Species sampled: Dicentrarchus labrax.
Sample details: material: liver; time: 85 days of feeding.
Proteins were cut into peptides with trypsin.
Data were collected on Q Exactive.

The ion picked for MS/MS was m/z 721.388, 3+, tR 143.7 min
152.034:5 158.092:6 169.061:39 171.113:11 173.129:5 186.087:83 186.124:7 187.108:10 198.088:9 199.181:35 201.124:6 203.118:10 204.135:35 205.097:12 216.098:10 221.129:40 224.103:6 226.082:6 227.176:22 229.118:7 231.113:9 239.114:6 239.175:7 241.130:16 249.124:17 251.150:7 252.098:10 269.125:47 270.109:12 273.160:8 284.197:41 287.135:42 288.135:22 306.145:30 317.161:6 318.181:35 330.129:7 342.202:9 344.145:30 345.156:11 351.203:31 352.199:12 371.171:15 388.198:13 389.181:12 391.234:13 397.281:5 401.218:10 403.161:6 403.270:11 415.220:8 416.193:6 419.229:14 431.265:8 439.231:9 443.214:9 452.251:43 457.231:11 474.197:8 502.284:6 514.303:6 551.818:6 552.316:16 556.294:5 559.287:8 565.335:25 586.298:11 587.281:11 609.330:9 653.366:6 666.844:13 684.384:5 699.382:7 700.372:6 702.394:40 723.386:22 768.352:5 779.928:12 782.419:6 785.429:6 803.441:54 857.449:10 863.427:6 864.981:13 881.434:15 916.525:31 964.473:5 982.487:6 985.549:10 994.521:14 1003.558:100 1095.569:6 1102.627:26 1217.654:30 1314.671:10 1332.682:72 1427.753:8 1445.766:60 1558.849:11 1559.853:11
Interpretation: ANTFGLILDDVSLTHLTFGK
Confidence: 99%
Modifications: none
Matched intensity: 84%
Cleavages seen: 16 of 19
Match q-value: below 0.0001
Neutral mass: 2161.142 Da
Order not shown by the fragments: A1-N2, G5-L6, G19-K20
Peak labels: 158.09 (a2), 169.06 (b2-NH3), 171.11 (internal GL), 173.13 (internal SL-CO), 186.09 (b2), 186.12 (y2-H2O), 187.11 (y2-NH3), 198.09 (internal NT-H2O), 199.18 (internal LI-CO), 201.12 (internal SL), 204.14 (y2), 205.10 (internal FG), 216.10 (internal NT), 221.13 (internal TF-CO), 227.18 (internal LI), 229.12 (internal LD), 231.11 (internal TF-H2O), 239.11 (internal TH), 249.12 (internal TF), 251.15 (internal HL), 269.13 (b3-H2O), 270.11 (b3-NH3), 284.20 (internal GLI), 287.14 (b3), 288.14 (internal TFG-H2O), 306.15 (internal TFG), 318.18 (internal FGL), 330.13 (internal DDV), 342.20 (internal ILD), 344.15 (internal LDD), 351.20 (y3), 352.20 (internal LTH), 397.28 (internal GLIL), 415.22 (internal DVSL), 416.19 (b4-H2O), 419.23 (internal TFGL), 431.27 (internal FGLI), 439.23 (internal SLTH), 443.21 (internal LDDV), 452.25 (y4), 457.23 (internal ILDD), 474.20 (b5-NH3), 502.28 (y9++), 551.82 (y10++), 565.34 (y5), 586.30 (b6-H2O), 587.28 (b6-NH3), 609.33 (y11++), 666.84 (y12++), 684.38 (y6-H2O), 699.38 (b7-H2O), 700.37 (b7-NH3), 702.39 (y6), 723.39 (y13++), 779.93 (y14++), 785.43 (y7-H2O), 803.44 (y7), 864.98 (y16++), 916.53 (y8), 985.55 (y9-H2O), 1003.56 (y9), 1102.63 (y10), 1217.65 (y11), 1314.67 (y12-H2O), 1332.68 (y12), 1427.75 (y13-H2O), 1445.77 (y13), 1558.85 (y14), 1559.85 (y14 isotope)